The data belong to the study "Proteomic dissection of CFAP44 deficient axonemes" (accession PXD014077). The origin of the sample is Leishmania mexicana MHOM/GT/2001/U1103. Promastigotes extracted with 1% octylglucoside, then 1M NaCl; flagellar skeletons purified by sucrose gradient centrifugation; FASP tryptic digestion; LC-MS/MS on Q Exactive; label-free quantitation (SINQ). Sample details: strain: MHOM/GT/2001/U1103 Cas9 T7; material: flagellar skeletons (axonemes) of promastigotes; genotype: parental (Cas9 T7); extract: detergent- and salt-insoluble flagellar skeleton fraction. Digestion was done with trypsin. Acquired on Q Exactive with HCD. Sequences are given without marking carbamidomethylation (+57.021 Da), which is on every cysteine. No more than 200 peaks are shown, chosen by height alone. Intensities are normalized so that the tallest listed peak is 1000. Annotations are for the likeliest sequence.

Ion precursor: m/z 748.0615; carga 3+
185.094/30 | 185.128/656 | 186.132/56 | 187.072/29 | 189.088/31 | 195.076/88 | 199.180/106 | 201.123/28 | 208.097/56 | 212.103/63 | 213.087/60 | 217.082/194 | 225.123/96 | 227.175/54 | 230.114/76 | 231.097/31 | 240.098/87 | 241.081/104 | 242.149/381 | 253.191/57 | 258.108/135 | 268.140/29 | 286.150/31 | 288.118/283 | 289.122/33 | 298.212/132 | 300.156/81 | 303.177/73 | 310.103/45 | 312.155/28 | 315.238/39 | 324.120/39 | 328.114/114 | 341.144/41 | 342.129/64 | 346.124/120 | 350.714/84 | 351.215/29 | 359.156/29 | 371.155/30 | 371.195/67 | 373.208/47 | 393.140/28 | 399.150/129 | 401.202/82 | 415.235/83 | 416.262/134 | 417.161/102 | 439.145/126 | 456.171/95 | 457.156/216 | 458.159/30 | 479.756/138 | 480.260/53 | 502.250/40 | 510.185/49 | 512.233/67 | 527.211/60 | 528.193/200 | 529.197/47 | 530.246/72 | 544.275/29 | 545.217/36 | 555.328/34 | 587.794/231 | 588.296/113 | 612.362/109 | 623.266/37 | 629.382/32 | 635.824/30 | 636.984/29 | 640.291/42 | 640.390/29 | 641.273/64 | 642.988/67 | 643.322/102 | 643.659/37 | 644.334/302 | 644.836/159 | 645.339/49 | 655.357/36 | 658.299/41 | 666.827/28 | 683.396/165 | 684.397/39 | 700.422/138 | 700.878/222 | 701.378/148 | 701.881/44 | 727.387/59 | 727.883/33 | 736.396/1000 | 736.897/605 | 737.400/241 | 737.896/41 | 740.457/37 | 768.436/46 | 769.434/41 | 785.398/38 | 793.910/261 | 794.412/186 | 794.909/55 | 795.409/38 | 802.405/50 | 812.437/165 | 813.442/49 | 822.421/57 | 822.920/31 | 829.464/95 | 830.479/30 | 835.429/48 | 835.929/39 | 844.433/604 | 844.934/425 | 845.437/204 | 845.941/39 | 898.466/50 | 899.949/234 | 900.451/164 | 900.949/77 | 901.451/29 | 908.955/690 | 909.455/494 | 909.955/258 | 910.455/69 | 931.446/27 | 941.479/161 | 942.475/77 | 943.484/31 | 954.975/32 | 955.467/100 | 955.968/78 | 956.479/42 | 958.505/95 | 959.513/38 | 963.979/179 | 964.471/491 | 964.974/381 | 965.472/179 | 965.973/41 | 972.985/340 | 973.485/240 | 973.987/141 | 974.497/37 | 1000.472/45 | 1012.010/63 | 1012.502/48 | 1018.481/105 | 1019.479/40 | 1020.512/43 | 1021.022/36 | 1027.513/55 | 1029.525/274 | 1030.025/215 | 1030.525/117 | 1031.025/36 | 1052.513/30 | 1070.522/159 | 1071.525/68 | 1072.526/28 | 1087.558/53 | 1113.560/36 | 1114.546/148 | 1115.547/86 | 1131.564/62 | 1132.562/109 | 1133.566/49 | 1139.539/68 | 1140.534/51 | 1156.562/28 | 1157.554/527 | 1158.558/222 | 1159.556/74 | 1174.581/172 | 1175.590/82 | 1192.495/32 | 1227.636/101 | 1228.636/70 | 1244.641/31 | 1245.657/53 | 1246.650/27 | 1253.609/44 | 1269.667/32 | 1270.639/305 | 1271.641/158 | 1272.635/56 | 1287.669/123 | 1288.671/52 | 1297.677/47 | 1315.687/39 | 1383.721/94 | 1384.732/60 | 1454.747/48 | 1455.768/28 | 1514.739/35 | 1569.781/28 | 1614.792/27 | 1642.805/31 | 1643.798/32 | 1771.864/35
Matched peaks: y_2 +QR 303.177, y_3 +L 416.262, y_5 +GR 629.382, y_6 +A 700.422, y_6(2+) 350.714, y_7 +E 829.464, y_7(2+) 415.235, y_8 +E 958.505, y_8(2+) 479.756, y_9 +E 1087.558, y_9(2+) 544.275, y_10 +S 1174.581, y_10(2+) 587.794, y_11 +L 1287.669, y_11(2+) 644.334, y_12(2+) +L 700.878, y_13(2+) +A 736.396, y_14(2+) +D 793.910, y_15(2+) +T 844.433, y_16(2+) +E 908.955, y_17(2+) +Q 972.985, y_18(2+) +L 1029.525, b_2 +AL 185.128, b_3 +L 298.212, y_2-17 286.150, y_5-17 612.362, y_6-17 683.396, y_7-17 812.437, y_8-17 941.479, y_9-17 1070.522, y_10-18 1156.562, y_10-17 1157.554, y_11-17 1270.639, y_11-17(2+) 635.824, y_12-17 1383.721, y_13-17 1454.747, y_13-18(2+) 727.387, y_14-17 1569.781, y_14-17(2+) 785.398, y_15-18(2+) 835.429, y_16-18(2+) 899.949, y_17-18(2+) 963.979, y_17-17(2+) 964.471, y_18-18(2+) 1020.512, int. DA 187.072, int. TD-28 189.088, int. LL-28 199.180, int. LS 201.123, int. ET-18 213.087, int. TD 217.082, int. LL 227.175, int. QE-28 230.114, int. ET 231.097, int. QE-18 240.098, int. LQ 242.149, int. QE 258.108, int. TDA 288.118, int. DAL 300.156, int. ETD-18 328.114, int. QET-18 341.144, int. ETD 346.124, int. QET 359.156, int. LQE 371.195, int. TDAL 401.202, int. ETDA 417.161, b_2 M+1 186.132, int. TDA M+1 289.122, y_6(2+) M+1 351.215, y_8(2+) M+1 480.260, y_10(2+) M+1 588.296, y_11(2+) M+1 644.836, y_11(2+) M+2 645.339, y_6-17 M+1 684.397, y_12(2+) M+1 701.378, y_12(2+) M+2 701.881, y_13-18(2+) M+1 727.883, y_13(2+) M+1 736.897, y_13(2+) M+2 737.400, y_13(2+) M+3 737.896, y_14(2+) M+1 794.412, y_14(2+) M+2 794.909, y_14(2+) M+3 795.409, y_7-17 M+1 813.442, y_15-18(2+) M+1 835.929, y_15(2+) M+1 844.934, y_15(2+) M+2 845.437, y_15(2+) M+3 845.941, y_16-18(2+) M+1 900.451, y_16-18(2+) M+2 900.949, y_16-18(2+) M+3 901.451, y_16(2+) M+1 909.455, y_16(2+) M+2 909.955, y_16(2+) M+3 910.455, y_8-17 M+1 942.475, y_8-17 M+2 943.484, y_8 M+1 959.513, y_17-17(2+) M+1 964.974, y_17-17(2+) M+2 965.472, y_17-17(2+) M+3 965.973, y_17(2+) M+1 973.485, y_17(2+) M+2 973.987, y_17(2+) M+3 974.497, y_18-18(2+) M+1 1021.022, y_18(2+) M+1 1030.025, y_18(2+) M+2 1030.525, y_18(2+) M+3 1031.025, y_9-17 M+1 1071.525, y_9-17 M+2 1072.526, y_10-17 M+1 1158.558, y_10-17 M+2 1159.556, y_10 M+1 1175.590, y_11-17 M+1 1271.641, y_11-17 M+2 1272.635, y_11 M+1 1288.671, y_12-17 M+1 1384.732
Proposed peptides: {"ALLQETDALLSEEEAGRLQR": 0.99}
Modifications: none | Molecular formula: C94H160N28O35 | Calculated monoisotopic mass: 2241.1601 Da | Precursor mass error: +1.2 ppm | Source protein: Uncharacterized protein (LMXM_09_0365, E9AMN7) | Residues: 48-67 | Precursor neutral mass: 2241.163 Da